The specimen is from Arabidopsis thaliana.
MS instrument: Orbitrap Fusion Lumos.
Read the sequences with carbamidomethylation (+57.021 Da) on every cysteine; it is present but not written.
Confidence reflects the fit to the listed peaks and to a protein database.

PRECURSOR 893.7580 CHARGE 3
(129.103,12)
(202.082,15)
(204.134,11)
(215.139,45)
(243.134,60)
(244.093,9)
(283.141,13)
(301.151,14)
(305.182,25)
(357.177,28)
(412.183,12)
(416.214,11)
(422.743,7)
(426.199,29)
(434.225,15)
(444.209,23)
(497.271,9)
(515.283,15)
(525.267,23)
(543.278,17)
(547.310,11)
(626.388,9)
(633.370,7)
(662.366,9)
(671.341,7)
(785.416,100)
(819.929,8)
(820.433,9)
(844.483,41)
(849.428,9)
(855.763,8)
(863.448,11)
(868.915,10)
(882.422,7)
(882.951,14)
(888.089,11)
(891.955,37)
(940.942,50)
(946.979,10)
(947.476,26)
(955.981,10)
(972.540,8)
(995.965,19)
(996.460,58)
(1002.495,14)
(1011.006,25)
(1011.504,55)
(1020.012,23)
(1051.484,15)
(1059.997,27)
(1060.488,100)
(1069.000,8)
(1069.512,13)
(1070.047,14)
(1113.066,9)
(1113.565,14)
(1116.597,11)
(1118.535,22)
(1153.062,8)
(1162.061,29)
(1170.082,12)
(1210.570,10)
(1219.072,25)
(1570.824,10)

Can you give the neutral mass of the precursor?
2678.252 Da, where the mass equals 3 times (m/z − 1.00728).

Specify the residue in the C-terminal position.
K, that is, lysine.

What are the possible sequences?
{"LENSVQQGSS(+79.97)PREAGSGAPSLLETGK": "98%"}

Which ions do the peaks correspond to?
y1-H2O	129.103
int NS	202.082
y2	204.134
a2	215.139
b2	243.134
int EN	244.093
int NSV-H2O	283.141
int NSV	301.151
y3	305.182
b3	357.177
y4-H2O	416.214
y8^2	422.743
b4-H2O	426.199
y4	434.225
b4	444.209
a5	515.283
b5-H2O	525.267
b5	543.278
y5	547.310
b6	671.341
y16^2	785.416
y17-H3PO4^2	819.929
y17-H3PO4^2 M+1	820.433
y8	844.483
y18-H3PO4^2	863.448
y17^2	868.915
precursor-NH3^3	888.089
y19-H3PO4^2	891.955
y19^2	940.942
y20-H3PO4^2	955.981
y10	972.540
y20-H2O^2	995.965
y20-NH3^2	996.460
y21-H3PO4^2	1020.012
y21-H2O^2	1059.997
y21-NH3^2	1060.488
y21^2	1069.000
y21^2 M+1	1069.512
y23-H3PO4^2	1113.066
y23-H3PO4^2 M+1	1113.565
y12	1116.597
y22^2	1118.535
y23^2	1162.061
y24-H3PO4^2	1170.082
y24-NH3^2	1210.570
y24^2	1219.072

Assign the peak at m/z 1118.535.
That peak, m/z 1118.535, is y22^2: the last 22 residues (VQQGSSPREAGSGAPSLLETGK), charge 2+.

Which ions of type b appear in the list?
b2, b3, b4, b5 and b6.